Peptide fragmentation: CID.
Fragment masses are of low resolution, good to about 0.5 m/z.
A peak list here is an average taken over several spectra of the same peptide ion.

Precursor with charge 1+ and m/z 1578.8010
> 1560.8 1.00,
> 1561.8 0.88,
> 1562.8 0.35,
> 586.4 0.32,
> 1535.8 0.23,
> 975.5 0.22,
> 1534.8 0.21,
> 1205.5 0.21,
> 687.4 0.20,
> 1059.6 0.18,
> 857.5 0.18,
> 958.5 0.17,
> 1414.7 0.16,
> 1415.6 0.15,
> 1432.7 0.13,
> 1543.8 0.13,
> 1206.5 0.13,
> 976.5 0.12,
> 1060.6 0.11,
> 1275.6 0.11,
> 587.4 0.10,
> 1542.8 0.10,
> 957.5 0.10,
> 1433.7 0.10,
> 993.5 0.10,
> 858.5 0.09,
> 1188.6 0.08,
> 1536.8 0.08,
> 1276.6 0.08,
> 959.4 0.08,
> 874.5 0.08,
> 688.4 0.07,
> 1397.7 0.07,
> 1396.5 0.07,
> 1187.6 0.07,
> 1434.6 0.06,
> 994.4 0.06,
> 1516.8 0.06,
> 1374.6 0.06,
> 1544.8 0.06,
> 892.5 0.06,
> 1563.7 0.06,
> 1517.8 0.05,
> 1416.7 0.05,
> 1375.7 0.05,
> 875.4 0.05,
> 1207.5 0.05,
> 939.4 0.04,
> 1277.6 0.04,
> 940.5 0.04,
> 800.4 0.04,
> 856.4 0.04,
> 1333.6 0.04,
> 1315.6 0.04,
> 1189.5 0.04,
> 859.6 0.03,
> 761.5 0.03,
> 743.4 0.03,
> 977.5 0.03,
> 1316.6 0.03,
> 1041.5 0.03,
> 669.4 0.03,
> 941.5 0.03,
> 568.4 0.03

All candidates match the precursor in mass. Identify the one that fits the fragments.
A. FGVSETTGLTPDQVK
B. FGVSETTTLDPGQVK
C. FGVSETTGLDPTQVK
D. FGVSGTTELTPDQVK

Answer: A (FGVSETTGLTPDQVK).

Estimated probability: 99%
Annotation: 586.4 y5, 587.4 y5 iso1, 687.4 y6, 688.4 y6 iso1, 857.5 y8, 858.5 y8 iso1, 958.5 y9, 959.4 y9 iso1, 975.5 b10-H2O, 976.5 b10-H2O iso1, 993.5 b10, 994.4 b10 iso1, 1059.6 y10, 1060.6 y10 iso1, 1187.6 b12-H2O, 1188.6 y11, 1189.5 y11 iso1, 1205.5 b12, 1206.5 b12 iso1, 1275.6 y12, 1276.6 y12 iso1, 1315.6 b13-H2O, 1316.6 b13-H2O iso1, 1414.7 b14-H2O, 1415.6 b14-H2O iso1, 1432.7 b14, 1433.7 b14 iso1, 1560.8 prec-H2O